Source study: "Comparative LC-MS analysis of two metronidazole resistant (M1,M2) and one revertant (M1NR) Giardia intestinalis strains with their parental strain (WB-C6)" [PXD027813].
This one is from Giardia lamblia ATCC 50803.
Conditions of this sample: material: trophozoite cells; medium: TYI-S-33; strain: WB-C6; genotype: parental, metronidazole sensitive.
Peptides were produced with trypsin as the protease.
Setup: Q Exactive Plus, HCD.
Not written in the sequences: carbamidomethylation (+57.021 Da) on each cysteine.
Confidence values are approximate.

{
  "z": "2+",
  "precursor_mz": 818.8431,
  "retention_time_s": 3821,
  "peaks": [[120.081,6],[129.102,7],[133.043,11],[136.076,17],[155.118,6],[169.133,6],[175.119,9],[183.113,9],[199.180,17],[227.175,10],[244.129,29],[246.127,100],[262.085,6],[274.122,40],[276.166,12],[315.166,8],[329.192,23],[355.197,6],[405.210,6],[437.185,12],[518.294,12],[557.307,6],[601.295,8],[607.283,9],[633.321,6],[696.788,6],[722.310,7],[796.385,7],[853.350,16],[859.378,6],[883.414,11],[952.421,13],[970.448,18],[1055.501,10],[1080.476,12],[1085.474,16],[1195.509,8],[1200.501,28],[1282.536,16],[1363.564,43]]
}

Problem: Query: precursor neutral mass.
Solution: In daltons, 1635.672, from (m/z − 1.00728) × 2.

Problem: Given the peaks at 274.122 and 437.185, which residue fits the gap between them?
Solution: Gap of 163.063 observed, consistent with residue mass 163.063 for tyrosine (Y).

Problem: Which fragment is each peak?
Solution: 133.043 = a1+, 136.076 = immonium Y, 175.119 = y1+, 246.127 = a2+, 274.122 = b2+, 276.166 = y2+, 405.210 = y3+, 437.185 = b3+, 518.294 = y4+, 633.321 = y5+, 796.385 = y6+, 883.414 = y7+, 970.448 = y8+, 1085.474 = y9+, 1200.501 = y10+, 1363.564 = y11+

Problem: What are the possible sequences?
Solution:
1) CLYDDSSYDLETR: near certain, 99%